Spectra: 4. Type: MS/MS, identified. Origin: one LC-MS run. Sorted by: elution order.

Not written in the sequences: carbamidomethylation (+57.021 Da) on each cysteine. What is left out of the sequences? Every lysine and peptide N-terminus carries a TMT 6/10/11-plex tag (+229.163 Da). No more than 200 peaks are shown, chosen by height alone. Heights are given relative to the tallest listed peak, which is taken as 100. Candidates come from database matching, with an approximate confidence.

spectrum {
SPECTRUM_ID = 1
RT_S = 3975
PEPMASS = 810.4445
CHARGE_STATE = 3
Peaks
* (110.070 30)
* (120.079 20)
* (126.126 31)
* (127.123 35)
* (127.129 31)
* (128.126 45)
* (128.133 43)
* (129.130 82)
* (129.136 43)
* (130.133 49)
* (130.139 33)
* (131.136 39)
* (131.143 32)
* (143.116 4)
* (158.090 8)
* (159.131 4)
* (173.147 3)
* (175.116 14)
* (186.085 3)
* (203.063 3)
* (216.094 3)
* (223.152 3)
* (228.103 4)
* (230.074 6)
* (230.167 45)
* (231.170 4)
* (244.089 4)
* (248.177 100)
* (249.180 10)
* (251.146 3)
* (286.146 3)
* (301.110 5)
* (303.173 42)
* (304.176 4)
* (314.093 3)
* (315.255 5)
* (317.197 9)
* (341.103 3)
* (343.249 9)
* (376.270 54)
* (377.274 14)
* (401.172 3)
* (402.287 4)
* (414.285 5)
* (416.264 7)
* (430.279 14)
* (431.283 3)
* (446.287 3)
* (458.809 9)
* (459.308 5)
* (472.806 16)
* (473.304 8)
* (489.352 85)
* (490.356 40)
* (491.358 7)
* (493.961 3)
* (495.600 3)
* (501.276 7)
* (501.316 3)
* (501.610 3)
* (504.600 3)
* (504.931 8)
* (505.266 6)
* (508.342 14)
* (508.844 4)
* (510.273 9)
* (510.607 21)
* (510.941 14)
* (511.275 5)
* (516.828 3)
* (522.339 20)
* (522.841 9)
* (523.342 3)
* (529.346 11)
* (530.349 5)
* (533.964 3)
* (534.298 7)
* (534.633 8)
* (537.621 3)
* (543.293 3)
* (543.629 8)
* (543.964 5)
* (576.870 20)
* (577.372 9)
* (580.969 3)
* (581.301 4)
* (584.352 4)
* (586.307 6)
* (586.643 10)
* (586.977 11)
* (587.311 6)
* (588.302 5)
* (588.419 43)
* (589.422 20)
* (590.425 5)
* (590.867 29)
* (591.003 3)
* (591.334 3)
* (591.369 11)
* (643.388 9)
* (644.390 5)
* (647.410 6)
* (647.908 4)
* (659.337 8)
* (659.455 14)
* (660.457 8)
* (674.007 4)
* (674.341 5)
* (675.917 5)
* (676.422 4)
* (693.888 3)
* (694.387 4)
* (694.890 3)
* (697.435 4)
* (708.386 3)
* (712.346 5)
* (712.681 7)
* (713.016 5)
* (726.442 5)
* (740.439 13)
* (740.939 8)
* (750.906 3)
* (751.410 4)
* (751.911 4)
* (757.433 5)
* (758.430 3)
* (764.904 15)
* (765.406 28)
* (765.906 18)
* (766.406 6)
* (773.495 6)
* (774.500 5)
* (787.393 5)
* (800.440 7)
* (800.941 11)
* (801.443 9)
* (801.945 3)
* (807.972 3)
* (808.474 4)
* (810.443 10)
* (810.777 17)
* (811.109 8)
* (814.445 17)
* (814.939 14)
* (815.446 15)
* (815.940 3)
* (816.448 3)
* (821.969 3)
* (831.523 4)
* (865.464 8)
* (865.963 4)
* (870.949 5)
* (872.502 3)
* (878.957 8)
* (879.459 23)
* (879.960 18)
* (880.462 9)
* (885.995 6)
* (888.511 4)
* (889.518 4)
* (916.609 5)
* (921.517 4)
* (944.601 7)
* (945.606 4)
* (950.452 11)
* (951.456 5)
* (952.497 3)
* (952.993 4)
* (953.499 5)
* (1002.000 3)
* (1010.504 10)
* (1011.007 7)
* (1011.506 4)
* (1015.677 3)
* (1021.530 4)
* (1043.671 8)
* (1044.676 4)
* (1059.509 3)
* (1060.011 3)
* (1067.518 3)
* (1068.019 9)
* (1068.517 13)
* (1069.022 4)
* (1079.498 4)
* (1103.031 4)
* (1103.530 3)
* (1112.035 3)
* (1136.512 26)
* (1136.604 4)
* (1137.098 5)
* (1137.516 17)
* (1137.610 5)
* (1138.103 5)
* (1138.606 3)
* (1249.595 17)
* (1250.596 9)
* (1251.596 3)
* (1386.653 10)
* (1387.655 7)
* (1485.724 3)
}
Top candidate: FISSEHVPMEVIENVIK
Certainty: high, 85%
Formula: C105[13C]8H183N23[15N]2O31S; Calculated mass: 2428.3442 Da; Bond coverage: 6 of 16; Protein: Iodotyrosine deiodinase 1 (Iyd, Q9DCX8); Order taken from the database: F1-E10, E13-N14
Ion assignments: 110.070 = immonium H; 120.079 = immonium F; 126.126 = reporter; 127.123 = reporter; 127.129 = reporter; 128.126 = reporter; 128.133 = reporter; 129.130 = reporter; 129.136 = reporter; 130.133 = reporter; 130.139 = reporter; 131.136 = reporter; 131.143 = reporter; 376.270 = y1; 377.274 = y1 iso1; 416.264 = y5++; 472.806 = y6++; 473.304 = y6++ iso1; 489.352 = y2; 490.356 = y2 iso1; 491.358 = y2 iso2; 522.339 = y7++; 522.841 = y7++ iso1; 523.342 = y7++ iso2; 588.419 = y3; 589.422 = y3 iso1; 590.425 = y3 iso2; 643.388 = y9-H2O++; 831.523 = y5; 944.601 = y6; 945.606 = y6 iso1; 1043.671 = y7; 1044.676 = y7 iso1

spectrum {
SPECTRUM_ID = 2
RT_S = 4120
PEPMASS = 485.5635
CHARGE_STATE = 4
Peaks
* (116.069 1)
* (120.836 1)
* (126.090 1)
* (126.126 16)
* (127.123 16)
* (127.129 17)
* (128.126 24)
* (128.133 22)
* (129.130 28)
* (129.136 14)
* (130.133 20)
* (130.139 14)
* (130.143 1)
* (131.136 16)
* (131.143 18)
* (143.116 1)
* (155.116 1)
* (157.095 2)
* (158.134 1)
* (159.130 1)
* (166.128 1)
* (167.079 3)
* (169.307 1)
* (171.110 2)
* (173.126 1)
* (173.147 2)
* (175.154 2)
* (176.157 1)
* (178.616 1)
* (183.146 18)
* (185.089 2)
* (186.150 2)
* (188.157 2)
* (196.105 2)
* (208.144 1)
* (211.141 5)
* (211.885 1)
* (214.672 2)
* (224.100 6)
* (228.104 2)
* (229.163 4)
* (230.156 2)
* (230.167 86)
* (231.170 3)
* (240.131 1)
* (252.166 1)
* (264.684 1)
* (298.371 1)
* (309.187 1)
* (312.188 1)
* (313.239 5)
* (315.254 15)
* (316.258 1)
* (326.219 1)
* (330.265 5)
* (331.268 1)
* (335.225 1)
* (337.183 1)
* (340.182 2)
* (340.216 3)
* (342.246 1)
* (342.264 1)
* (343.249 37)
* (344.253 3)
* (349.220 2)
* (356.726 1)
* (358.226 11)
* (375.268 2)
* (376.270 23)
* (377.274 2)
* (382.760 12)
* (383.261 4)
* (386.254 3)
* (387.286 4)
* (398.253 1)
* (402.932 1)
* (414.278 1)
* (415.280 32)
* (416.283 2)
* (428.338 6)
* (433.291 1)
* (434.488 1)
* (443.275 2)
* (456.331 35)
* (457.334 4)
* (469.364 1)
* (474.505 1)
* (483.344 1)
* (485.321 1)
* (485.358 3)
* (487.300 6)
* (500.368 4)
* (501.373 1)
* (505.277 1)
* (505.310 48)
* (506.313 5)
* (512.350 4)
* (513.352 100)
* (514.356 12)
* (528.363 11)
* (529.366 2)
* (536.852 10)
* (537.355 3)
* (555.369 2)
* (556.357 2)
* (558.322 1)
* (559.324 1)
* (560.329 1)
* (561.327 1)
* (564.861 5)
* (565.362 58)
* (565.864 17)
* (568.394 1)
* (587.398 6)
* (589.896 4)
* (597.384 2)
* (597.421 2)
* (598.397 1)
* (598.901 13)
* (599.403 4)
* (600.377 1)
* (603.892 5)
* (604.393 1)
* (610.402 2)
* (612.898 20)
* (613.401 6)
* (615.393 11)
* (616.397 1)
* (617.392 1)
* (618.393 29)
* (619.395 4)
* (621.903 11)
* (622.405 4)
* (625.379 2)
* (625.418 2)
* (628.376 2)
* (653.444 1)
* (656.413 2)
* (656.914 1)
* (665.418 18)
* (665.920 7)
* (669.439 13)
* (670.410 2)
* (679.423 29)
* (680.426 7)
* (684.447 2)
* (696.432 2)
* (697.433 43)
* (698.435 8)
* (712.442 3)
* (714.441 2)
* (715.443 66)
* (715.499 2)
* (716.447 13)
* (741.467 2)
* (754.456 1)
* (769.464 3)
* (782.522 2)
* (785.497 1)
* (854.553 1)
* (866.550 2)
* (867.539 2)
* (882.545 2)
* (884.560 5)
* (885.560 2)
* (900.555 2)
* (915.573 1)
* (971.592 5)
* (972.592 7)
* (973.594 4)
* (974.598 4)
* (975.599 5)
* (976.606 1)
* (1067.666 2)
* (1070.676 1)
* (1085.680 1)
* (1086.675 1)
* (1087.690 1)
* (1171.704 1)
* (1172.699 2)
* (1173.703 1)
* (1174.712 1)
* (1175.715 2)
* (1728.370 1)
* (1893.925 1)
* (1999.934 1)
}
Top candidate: LIGPSLGKPLEK
Certainty: very high, 99%
Formula: C82[13C]12H162N17[15N]3O22; Calculated mass: 1938.2486 Da; Bond coverage: 11 of 11; Protein: Rab3 GTPase-activating protein catalytic subunit (Rab3gap1, Q80UJ7); Order taken from the database: none
Ion assignments: 126.126 = reporter; 127.123 = reporter; 127.129 = reporter; 128.126 = reporter; 128.133 = reporter; 129.130 = reporter; 129.136 = reporter; 130.133 = reporter; 130.139 = reporter; 130.143 = reporter; 131.136 = reporter; 131.143 = reporter; 143.116 = IG-CO internal; 157.095 = PS-CO internal; 167.079 = PS-H2O internal; 171.110 = IG internal; 183.146 = PL-CO internal; 185.089 = PS internal; 211.141 = PL internal; 230.167 = cleaved tag; 231.170 = cleaved tag iso1; 315.254 = a1; 316.258 = a1 iso1; 340.182 = PLE internal; 343.249 = b1; 344.253 = b1 iso1; 349.220 = y4-H2O++; 358.226 = y4++; 376.270 = y1; 377.274 = y1 iso1; 387.286 = GK-CO internal; 415.280 = GK internal; 416.283 = GK internal iso1; 428.338 = a2; 456.331 = b2; 457.334 = b2 iso1; 487.300 = y2-H2O; 505.310 = y2; 506.313 = y2 iso1; 513.352 = b3; 514.356 = b3 iso1; 528.363 = LGK internal; 529.366 = LGK internal iso1; 536.852 = y5++; 537.355 = y5++ iso1; 556.357 = y6-H2O++; 565.362 = y6++; 565.864 = y6++ iso1; 568.394 = KPL internal; 600.377 = y3-H2O; 603.892 = b8-H2O++; 604.393 = b8-H2O++ iso1; 610.402 = b4; 612.898 = b8++; 613.401 = b8++ iso1; 615.393 = SLGK internal; 616.397 = SLGK internal iso1; 618.393 = y3; 619.395 = y3 iso1; 621.903 = y7++; 622.405 = y7++ iso1; 625.418 = LGKP internal; 656.413 = y8-H2O++; 656.914 = y8-H2O++ iso1; 665.418 = y8++; 665.920 = y8++ iso1; 669.439 = a5; 679.423 = b5-H2O; 680.426 = b5-H2O iso1; 697.433 = b5; 698.435 = b5 iso1; 712.442 = PSLGK internal; 715.443 = y4; 716.447 = y4 iso1; 867.539 = b7

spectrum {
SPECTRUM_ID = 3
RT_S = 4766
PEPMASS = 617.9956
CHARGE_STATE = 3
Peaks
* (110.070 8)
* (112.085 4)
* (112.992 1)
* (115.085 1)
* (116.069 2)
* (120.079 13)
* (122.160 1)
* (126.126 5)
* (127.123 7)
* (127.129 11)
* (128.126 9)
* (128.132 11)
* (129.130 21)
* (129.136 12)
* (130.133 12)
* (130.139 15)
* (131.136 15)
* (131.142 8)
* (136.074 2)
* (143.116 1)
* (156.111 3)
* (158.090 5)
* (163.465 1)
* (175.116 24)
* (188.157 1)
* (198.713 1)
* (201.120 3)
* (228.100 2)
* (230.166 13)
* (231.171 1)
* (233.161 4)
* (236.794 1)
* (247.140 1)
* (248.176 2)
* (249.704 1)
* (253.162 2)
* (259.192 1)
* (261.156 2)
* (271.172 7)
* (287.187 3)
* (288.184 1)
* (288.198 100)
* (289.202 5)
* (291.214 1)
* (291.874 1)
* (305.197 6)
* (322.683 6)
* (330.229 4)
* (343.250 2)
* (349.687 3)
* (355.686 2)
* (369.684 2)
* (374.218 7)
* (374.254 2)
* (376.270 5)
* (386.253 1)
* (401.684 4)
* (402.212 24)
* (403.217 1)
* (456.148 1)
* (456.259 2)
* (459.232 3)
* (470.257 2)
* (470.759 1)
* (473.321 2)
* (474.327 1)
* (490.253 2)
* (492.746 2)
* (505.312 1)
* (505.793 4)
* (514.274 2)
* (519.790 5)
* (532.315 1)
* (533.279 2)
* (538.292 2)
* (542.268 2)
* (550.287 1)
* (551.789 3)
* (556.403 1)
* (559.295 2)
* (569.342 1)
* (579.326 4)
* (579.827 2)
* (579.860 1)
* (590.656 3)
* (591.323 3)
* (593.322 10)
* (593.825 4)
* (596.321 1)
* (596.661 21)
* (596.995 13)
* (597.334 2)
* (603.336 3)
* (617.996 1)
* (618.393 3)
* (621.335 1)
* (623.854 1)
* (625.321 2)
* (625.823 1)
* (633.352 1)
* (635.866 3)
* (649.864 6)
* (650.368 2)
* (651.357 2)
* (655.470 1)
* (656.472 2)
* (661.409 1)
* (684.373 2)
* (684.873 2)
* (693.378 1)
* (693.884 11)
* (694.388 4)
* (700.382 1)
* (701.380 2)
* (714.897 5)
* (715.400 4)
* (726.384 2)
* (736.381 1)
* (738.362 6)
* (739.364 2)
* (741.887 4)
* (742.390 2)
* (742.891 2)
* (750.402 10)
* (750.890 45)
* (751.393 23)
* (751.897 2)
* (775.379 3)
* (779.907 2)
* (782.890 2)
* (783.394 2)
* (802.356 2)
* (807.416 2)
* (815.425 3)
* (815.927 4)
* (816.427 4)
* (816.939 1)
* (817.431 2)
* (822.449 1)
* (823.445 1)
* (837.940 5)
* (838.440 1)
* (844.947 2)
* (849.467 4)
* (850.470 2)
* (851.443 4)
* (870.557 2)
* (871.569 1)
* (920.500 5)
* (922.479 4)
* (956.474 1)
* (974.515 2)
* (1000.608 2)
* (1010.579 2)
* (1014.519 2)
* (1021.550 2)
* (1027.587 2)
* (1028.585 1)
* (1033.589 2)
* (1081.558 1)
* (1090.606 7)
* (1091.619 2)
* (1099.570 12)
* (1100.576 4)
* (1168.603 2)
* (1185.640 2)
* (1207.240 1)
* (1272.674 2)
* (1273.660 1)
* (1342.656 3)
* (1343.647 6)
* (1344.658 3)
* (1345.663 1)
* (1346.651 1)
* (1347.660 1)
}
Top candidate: GDGM[Oxidation]RGLAVFISDIR
Certainty: very high, 99%
Formula: C77[13C]4H135N22[15N]O24S; Calculated mass: 1850.9876 Da; Bond coverage: 13 of 14; Order taken from the database: S12-D13
Ion assignments: 112.085 = immonium R-NH3; 120.079 = immonium F; 126.126 = reporter; 127.123 = reporter; 127.129 = reporter; 128.126 = reporter; 128.132 = reporter; 129.130 = reporter; 129.136 = reporter; 130.133 = reporter; 130.139 = reporter; 131.136 = reporter; 131.142 = reporter; 158.090 = y1-NH3; 175.116 = y1; 201.120 = IS internal; 230.166 = cleaved tag; 231.171 = cleaved tag iso1; 233.161 = FI-CO internal; 247.140 = VF internal; 259.192 = a1; 261.156 = FI internal; 271.172 = y2-NH3; 287.187 = b1; 288.198 = y2; 289.202 = y2 iso1; 374.218 = a2; 401.684 = b6-NH3++; 402.212 = b2; 403.217 = b2 iso1; 459.232 = b3; 490.253 = y4; 542.268 = b4-CH4SO; 551.789 = b9++; 596.661 = precursor-CH4SO+++; 596.995 = precursor-CH4SO+++ iso1; 597.334 = precursor-CH4SO+++ iso2; 603.336 = y5; 617.996 = precursor+++; 623.854 = y11++; 625.321 = b10++; 625.823 = b10++ iso1; 750.402 = y6; 782.890 = b13++; 783.394 = b13++ iso1; 802.356 = b6-NH3; 849.467 = y7; 850.470 = y7 iso1; 920.500 = y8; 1033.589 = y9; 1090.606 = y10; 1185.640 = b10-CH4SO

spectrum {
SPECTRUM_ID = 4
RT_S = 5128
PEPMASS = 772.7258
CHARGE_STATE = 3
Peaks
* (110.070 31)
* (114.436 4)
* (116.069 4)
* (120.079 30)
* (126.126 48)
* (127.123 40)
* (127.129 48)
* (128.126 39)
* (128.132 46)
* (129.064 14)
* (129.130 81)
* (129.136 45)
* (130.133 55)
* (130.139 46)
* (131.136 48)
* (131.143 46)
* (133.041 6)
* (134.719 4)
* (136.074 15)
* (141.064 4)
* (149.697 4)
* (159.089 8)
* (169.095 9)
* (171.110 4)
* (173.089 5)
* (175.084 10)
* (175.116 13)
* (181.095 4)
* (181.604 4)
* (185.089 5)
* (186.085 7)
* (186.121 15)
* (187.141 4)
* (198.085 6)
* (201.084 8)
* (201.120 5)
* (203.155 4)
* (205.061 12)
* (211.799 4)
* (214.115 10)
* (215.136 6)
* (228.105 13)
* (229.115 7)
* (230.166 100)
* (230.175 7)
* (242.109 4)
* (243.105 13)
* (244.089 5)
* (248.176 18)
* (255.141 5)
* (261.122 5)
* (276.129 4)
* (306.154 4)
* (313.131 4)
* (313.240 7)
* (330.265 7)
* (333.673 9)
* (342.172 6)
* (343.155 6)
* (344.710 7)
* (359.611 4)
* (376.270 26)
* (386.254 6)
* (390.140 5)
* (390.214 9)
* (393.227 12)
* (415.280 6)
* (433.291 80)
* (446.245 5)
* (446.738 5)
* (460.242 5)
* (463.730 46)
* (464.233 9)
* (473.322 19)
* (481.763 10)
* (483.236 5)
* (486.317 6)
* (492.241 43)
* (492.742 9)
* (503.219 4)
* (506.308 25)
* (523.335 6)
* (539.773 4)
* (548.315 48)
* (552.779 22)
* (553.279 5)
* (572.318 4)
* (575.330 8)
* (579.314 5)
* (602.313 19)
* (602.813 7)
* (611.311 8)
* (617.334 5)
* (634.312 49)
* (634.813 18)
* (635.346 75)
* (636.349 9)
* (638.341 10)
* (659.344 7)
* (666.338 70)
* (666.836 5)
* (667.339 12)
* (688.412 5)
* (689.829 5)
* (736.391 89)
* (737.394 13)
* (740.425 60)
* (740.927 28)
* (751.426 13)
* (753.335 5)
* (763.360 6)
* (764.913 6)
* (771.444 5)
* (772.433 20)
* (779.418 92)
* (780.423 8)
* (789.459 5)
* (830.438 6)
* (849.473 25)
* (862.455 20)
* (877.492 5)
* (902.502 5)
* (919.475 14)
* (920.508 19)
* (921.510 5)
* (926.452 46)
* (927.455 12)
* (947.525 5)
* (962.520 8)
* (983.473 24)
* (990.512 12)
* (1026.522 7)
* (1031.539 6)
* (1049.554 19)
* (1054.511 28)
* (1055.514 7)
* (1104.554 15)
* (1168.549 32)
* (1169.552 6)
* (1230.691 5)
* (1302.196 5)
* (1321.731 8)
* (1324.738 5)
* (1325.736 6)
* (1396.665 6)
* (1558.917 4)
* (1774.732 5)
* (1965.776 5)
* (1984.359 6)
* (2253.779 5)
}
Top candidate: YLCLM[Oxidation]GANVEALTSDGK
Certainty: very high, 99%
Formula: C94[13C]8H168N22[15N]2O32S2; Calculated mass: 2315.1907 Da; Bond coverage: 16 of 16; Protein: Death-associated protein kinase 1 (Dapk1, Q80YE7); Order taken from the database: none
Ion assignments: 126.126 = reporter; 127.123 = reporter; 127.129 = reporter; 128.126 = reporter; 128.132 = reporter; 129.064 = GA internal; 129.130 = reporter; 129.136 = reporter; 130.133 = reporter; 130.139 = reporter; 131.136 = reporter; 131.143 = reporter; 133.041 = immonium C(cam); 136.074 = immonium Y; 173.089 = EA-CO internal; 186.085 = AN internal; 186.121 = NV-CO internal; 187.141 = LT-CO internal; 201.084 = EA internal; 201.120 = VE-CO internal; 205.061 = M[Oxidation]G internal; 214.115 = NV internal; 215.136 = LT internal; 229.115 = VE internal; 230.166 = cleaved tag; 243.105 = GAN internal; 261.122 = LM[Oxidation] internal; 342.172 = GANV internal; 343.155 = NVE internal; 376.270 = y1; 390.140 = M[Oxidation]GAN internal; 393.227 = b1; 415.280 = y2-H2O; 433.291 = y2; 506.308 = b2; 548.315 = y3; 617.334 = y4-H2O; 635.346 = y4; 636.349 = y4 iso1; 638.341 = a3; 666.338 = b3; 667.339 = b3 iso1; 736.391 = y5; 737.394 = y5 iso1; 751.426 = a4; 779.418 = b4; 780.423 = b4 iso1; 849.473 = y6; 862.455 = b5-CH4SO; 902.502 = y7-H2O; 919.475 = b6-CH4SO; 920.508 = y7; 921.510 = y7 iso1; 926.452 = b5; 927.455 = b5 iso1; 983.473 = b6; 990.512 = b7-CH4SO; 1031.539 = y8-H2O; 1049.554 = y8; 1054.511 = b7; 1055.514 = b7 iso1; 1104.554 = b8-CH4SO; 1168.549 = b8; 1169.552 = b8 iso1; 1396.665 = b10

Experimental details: Sample source (organism): Mus musculus. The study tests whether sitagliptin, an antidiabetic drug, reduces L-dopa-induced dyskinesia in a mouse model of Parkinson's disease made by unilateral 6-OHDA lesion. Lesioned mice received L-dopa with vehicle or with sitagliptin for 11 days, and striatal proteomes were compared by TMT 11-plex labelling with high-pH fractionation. Conditions of this sample: run type: fraction series; material: striatum; mixed conditions: vehicle + L-dopa and sitagliptin + L-dopa; fraction: fraction 05. The enzyme used for digestion was trypsin. Mass spectrometer Orbitrap Exploris 240, fragmentation HCD.